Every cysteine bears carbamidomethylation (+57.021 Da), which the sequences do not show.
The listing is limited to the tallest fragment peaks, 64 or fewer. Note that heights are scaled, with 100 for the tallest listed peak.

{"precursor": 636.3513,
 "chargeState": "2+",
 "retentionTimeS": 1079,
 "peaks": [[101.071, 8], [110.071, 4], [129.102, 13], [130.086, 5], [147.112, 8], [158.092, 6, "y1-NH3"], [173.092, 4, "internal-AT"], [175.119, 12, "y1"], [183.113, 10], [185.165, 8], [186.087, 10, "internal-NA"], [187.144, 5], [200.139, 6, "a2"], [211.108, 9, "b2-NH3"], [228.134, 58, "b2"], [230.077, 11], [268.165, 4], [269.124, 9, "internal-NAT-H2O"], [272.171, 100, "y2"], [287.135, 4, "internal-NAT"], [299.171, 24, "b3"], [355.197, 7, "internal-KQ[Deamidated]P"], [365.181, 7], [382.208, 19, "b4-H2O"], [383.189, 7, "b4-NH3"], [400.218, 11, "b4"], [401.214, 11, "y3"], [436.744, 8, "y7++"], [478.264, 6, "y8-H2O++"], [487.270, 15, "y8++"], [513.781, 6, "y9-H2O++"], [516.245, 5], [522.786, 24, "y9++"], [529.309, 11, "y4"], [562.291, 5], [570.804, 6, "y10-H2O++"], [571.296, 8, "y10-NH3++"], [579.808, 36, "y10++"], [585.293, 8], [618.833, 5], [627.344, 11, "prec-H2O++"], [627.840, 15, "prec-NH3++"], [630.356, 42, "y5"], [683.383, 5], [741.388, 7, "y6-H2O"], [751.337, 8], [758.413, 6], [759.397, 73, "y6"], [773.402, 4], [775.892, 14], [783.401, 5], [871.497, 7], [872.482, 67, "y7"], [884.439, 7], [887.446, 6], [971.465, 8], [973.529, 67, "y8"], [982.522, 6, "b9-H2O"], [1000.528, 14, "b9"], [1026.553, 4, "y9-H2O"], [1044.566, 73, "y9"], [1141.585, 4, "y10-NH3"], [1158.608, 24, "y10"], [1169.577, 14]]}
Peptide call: INATLETKQ[Deamidated]PR
Probability correct: 99%
Mods: deamidation on Q9
Formula: C54H94N16O19
Mass error: -0.1 ppm
Explained intensity: 81%
Bonds covered: 10 of 10
Measured neutral mass: 1270.688 Da
Residues the ladder does not order: none

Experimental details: Source species: Homo sapiens. Conditions of this sample: material: right atrium biopsy; clinical group: mitral valve regurgitation; fraction: 9. Protease: trypsin. Tandem mass spectra were obtained on Q Exactive by means of HCD fragmentation.